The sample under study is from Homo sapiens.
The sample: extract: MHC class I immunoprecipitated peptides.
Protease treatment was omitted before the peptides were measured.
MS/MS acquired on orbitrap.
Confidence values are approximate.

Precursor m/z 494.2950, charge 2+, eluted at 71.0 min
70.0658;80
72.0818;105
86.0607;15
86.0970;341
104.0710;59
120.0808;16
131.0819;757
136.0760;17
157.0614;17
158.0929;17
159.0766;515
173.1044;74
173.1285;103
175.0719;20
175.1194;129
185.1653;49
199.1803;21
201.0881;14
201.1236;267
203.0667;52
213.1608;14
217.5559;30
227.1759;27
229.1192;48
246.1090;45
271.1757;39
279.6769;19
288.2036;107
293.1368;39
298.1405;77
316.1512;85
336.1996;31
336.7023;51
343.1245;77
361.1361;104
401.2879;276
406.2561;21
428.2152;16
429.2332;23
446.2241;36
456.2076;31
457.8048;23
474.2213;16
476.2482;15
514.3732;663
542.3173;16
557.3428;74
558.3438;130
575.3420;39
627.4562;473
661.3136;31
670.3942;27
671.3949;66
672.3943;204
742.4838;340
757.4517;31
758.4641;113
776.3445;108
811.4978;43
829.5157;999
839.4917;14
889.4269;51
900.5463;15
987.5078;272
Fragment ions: 86.0970: immonium L/I | 131.0819: a2 | 158.0929: y1-NH3 | 159.0766: b2 | 175.0719: internal SD-CO | 175.1194: y1 | 199.1803: internal IL-CO | 201.1236: internal DI-CO | 203.0667: internal SD | 227.1759: internal IL | 229.1192: internal DI | 246.1090: b3 | 271.1757: y2-NH3 | 288.2036: y2 | 298.1405: internal SDI-H2O | 316.1512: internal SDI | 343.1245: b4-H2O | 361.1361: b4 | 401.2879: y3 | 406.2561: y7-H2O²⁺ | 429.2332: internal SDIL | 446.2241: a5 | 456.2076: b5-H2O | 474.2213: b5 | 514.3732: y4 | 627.4562: y5 | 742.4838: y6 | 811.4978: y7-H2O | 829.5157: y7 | 900.5463: y8
Likeliest peptide: SASDILILR
Confidence: confident
Runners-up: nothing close
Modified residues: none; Elemental formula: C43H78N12O14; Backbone bonds with an ion: 8 of 8; From protein: Mitotic deacetylase-associated SANT domain protein (MIDEAS, Q6PJG2); Organism: Homo sapiens; Residues whose order the peaks leave open: none